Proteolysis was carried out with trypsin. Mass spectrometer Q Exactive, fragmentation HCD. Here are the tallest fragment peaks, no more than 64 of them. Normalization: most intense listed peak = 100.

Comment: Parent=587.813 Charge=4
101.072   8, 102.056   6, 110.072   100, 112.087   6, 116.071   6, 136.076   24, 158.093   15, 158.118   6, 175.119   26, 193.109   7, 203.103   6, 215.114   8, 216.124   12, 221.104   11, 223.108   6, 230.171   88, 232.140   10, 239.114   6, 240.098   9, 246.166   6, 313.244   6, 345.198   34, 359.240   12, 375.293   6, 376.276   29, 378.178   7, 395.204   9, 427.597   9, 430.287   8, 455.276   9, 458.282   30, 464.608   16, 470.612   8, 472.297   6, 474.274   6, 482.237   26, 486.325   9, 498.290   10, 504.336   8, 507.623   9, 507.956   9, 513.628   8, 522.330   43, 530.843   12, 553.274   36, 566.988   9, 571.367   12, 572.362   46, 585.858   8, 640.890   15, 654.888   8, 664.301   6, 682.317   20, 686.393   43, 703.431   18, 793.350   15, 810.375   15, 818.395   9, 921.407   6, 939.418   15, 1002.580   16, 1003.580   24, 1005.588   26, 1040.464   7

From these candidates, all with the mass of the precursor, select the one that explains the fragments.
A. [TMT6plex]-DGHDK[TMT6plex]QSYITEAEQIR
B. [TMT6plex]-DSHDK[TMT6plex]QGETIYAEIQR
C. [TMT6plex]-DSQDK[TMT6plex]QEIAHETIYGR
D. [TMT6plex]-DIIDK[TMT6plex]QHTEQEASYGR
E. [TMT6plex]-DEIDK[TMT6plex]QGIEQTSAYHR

D, which is [TMT6plex]-DIIDK[TMT6plex]QHTEQEASYGR.

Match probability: 0.99
Annotated peaks: 101.072 (imm(Q)), 102.056 (imm(E)), 110.072 (imm(H)), 112.087 (imm(R-NH3)), 136.076 (imm(Y)), 158.093 (y1-NH3), 175.119 (y1), 215.114 (y2-NH3), 221.104 (internal HT-H2O), 230.171 (intact tag), 232.140 (y2), 239.114 (internal HT), 345.198 (b1), 378.178 (y3-NH3), 395.204 (y3), 430.287 (a2), 458.282 (b2), 470.612 (b8+++), 482.237 (y4), 486.325 (internal K[TMT6plex]Q), 513.628 (b9+++), 522.330 (b5++), 553.274 (y5), 571.367 (b3), 654.888 (b7++), 664.301 (y6-H2O), 682.317 (y6), 686.393 (b4), 793.350 (y7-NH3), 810.375 (y7), 921.407 (y8-H2O), 939.418 (y8), 1040.464 (y9)